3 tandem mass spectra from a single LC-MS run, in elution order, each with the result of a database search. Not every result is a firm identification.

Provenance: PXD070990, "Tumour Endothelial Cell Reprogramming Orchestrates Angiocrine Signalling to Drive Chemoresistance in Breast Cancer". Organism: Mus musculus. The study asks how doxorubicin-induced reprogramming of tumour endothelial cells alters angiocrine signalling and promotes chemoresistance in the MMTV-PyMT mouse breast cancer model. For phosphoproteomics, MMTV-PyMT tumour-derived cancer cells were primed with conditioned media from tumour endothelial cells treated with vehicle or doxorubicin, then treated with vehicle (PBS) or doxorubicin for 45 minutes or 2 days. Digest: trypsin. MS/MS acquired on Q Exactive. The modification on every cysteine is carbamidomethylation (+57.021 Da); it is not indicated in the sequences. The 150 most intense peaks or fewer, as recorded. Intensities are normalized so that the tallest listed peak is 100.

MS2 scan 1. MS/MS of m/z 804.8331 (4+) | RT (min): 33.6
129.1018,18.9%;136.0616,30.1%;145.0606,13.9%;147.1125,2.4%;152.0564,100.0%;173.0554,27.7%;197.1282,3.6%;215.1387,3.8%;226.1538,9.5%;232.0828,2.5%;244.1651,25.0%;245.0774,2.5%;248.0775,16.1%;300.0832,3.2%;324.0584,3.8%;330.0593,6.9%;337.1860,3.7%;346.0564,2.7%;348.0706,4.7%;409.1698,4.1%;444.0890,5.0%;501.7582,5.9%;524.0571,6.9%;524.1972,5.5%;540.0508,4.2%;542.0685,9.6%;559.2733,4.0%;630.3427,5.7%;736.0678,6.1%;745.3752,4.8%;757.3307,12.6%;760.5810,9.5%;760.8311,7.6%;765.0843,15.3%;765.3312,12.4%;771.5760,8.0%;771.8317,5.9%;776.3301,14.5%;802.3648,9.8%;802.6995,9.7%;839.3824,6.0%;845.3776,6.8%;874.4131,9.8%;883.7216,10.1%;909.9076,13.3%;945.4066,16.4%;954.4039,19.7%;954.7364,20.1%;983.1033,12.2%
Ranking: unknown

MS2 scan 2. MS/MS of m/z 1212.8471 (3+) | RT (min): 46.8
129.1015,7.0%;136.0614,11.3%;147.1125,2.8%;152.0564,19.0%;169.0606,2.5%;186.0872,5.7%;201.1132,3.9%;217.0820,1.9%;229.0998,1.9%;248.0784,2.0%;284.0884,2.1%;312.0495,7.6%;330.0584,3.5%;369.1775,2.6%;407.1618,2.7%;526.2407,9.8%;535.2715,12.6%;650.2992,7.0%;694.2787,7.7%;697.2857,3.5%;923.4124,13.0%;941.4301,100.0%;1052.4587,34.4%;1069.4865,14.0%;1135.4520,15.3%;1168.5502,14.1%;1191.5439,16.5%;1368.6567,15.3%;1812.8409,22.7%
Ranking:
* GQNGEDLSTGGAS[+79.9663]PSAEGEPMSESLVQPGHDSEATK: 55%
* GQNGEDLSTGGASPS[+79.9663]AEGEPMSESLVQPGHDSEATK: 15%
* GQNGEDLS[+79.9663]TGGASPSAEGEPMSESLVQPGHDSEATK: 10%
* GQNGEDLST[+79.9663]GGASPSAEGEPMSESLVQPGHDSEATK: 5%
Peak labels (best match):
- y1-H2O, 129.1015
- y1, 147.1125
- b2-NH3, 169.0606
- b2, 186.0872
- internal SE, 217.0820
- internal PM, 229.0998
- y10-H2O^2, 526.2407
- y5, 535.2715
- y6, 650.2992
- y9-H2O, 923.4124
- y9, 941.4301
- y10-NH3, 1052.4587
- y10, 1069.4865
- y11, 1168.5502
- y17, 1812.8409

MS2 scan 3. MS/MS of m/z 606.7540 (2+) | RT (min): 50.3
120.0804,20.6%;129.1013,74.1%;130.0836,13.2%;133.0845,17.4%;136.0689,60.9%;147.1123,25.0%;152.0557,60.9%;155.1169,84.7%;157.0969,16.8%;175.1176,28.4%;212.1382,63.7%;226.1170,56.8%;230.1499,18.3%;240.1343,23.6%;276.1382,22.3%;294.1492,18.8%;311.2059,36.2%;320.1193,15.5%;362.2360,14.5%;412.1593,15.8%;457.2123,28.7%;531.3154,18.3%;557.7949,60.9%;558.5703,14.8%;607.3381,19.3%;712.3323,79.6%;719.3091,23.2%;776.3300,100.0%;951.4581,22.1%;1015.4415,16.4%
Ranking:
* VGS[+79.9663]IGFDYM[+15.9949]K: 99%
Elemental formula: C51H78N11O19PS
Precursor mass error: +0.1 ppm
Order taken from the database: V1-G2, S3-I4, F6-D7
Peak labels:
- Imm-F, 120.0804
- a2, 129.1013
- y1, 147.1123
- b2, 157.0969
- b3-H3PO4, 226.1170
- y2-CH4SO, 230.1499
- y2-H2O, 276.1382
- y2, 294.1492
- y3, 457.2123
- y6-CH4SO, 712.3323
- y5, 719.3091
- y6, 776.3300